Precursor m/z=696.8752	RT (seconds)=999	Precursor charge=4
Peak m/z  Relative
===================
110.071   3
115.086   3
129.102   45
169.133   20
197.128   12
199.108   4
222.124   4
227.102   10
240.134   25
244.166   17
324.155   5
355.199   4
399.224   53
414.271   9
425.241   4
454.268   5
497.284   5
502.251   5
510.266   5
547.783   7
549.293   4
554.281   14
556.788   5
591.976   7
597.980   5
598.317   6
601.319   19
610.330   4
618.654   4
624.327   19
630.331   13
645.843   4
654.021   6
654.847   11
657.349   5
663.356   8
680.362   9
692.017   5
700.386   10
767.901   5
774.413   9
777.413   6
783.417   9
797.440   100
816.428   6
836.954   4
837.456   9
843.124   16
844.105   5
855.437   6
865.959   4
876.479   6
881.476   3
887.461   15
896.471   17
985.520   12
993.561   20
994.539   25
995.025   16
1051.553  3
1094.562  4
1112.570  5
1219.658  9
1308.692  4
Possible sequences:
#1 EKGGGVKAQQEPVKEPEPVPVVEEPK, 90%
Modifications: none
Calculated monoisotopic mass: 2783.4705 Da
Share of listed intensity explained: 78%
Source protein: Translation initiation factor IF-2 (infB, B2UQQ3)
Neutral mass: 2783.472 Da
Assignments:
244.166 → y2
502.251 → y4
601.319 → y5
700.386 → y6
797.440 → y7
399.224 → y7(2+)
993.561 → y9
497.284 → y9(2+)
1219.658 → y11
610.330 → y11(2+)
836.954 → y15(2+)
843.124 → y24(3+)
1112.570 → b11
556.788 → b11(2+)
1308.692 → b13
654.847 → b13(2+)
783.417 → b15(2+)
896.471 → b17(2+)
597.980 → b17(3+)
630.331 → b18(3+)
663.356 → b19(3+)
129.102 → y1-H2O
355.199 → y3-H2O
240.134 → b2-H2O
510.266 → b6-H2O
837.456 → b9-H2O
1094.562 → b11-H2O
547.783 → b11-H2O(2+)
645.843 → b13-H2O(2+)
774.413 → b15-H2O(2+)
887.461 → b17-H2O(2+)
985.520 → b19-H2O(2+)
169.133 → int PV-CO
197.128 → int PV
199.108 → int EP-CO
227.102 → int EP
324.155 → int PEP
425.241 → int PVVE
454.268 → int EPVK
554.281 → int PVVEE
680.362 → int PVKEPE
598.317 → b17(3+)+i

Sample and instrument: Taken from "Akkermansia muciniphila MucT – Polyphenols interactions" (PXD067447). The biological source of the sample is Akkermansia muciniphila ATCC BAA-835. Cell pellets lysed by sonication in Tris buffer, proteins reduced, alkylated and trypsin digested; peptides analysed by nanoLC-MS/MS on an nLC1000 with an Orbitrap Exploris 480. Experimental condition: strain: MucT (ATCC BAA-835); material: cells; medium: basal medium; treatment: vehicle control; time: 21 h. Digestion protease: trypsin. MS2 spectra: HCD, acquired on Orbitrap Exploris 480.